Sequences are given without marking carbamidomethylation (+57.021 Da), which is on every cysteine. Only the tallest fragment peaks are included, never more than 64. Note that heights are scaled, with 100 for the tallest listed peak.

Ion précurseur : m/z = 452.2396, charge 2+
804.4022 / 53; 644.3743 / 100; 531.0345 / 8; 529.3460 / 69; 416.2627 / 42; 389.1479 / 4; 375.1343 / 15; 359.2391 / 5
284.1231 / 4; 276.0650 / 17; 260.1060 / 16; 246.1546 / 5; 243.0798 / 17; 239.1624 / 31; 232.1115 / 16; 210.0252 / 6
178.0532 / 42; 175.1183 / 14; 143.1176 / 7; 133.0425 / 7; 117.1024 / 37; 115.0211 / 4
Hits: {"VCDLGLAR": "secure"}
Molecular formula: C37H66N12O12S
Monoisotopic mass: 902.4644 Da
Bonds covered: 7 of 7
Precursor neutral mass: 902.465 Da
Order taken from the database: none
Fragment matches:
804.4022 / 53 y7; 644.3743 / 100 y6; 531.0345 / 8 none; 529.3460 / 69 y5; 416.2627 / 42 y4; 389.1479 / 4 internal-CDL; 375.1343 / 15 b3; 359.2391 / 5 y3
284.1231 / 4 none; 276.0650 / 17 internal-CD; 260.1060 / 16 b2; 246.1546 / 5 y2; 243.0798 / 17 none; 239.1624 / 31 none; 232.1115 / 16 a2; 210.0252 / 6 none
178.0532 / 42 none; 175.1183 / 14 y1; 143.1176 / 7 none; 133.0425 / 7 imm(C(cam)); 117.1024 / 37 none; 115.0211 / 4 none

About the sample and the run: Sample conditions: organism: Medusavirus; material: purified virus particles; extract: whole virion proteins, tryptic digest; genome: AP018495. Protease: trypsin. Note that the instrument was Q Exactive Plus.